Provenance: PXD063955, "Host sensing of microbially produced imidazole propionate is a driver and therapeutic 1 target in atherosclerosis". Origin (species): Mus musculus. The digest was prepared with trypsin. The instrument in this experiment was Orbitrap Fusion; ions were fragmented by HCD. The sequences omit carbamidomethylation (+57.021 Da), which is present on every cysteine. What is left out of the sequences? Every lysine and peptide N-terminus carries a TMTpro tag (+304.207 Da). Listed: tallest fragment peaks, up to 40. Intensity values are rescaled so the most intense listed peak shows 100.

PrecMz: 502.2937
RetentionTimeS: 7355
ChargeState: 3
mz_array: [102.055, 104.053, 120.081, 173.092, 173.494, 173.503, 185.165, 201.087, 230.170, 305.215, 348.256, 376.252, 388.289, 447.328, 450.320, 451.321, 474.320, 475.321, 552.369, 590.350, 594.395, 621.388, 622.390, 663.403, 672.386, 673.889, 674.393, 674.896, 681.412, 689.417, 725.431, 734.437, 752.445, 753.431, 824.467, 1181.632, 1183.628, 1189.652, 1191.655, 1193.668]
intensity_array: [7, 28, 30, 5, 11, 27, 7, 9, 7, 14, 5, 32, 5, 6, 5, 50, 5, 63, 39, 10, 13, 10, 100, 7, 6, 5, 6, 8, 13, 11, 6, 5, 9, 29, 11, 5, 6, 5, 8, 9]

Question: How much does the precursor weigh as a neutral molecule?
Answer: Computed: 1503.859 Da. Method: (m/z − 1.00728) × 3.

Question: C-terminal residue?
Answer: Lysine, K.

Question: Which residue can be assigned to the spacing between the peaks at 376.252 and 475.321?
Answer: gap=99.069; residue=valine (V); residue mass=99.068

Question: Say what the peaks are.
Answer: 102.055: immonium E | 104.053: immonium M | 120.081: immonium F | 173.092: int(AE-CO) | 201.087: int(AE) | 305.215: cleaved tag | 348.256: a1 | 376.252: b1 | 447.328: a2 | 451.321: y1 | 475.321: b2 | 552.369: y2 | 594.395: a3 | 622.390: b3 | 663.403: y3-H2O | 681.412: y3 | 725.431: a4 | 734.437: y4-H2O | 752.445: y4 | 753.431: b4 | 824.467: b5

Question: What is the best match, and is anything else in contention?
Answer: {"AVFMAETK": "confident"}

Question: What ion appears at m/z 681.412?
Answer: The identity of the m/z 681.412 peak is y3: the last 3 residues (ETK), charge 1+.

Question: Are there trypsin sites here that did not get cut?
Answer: No site was missed.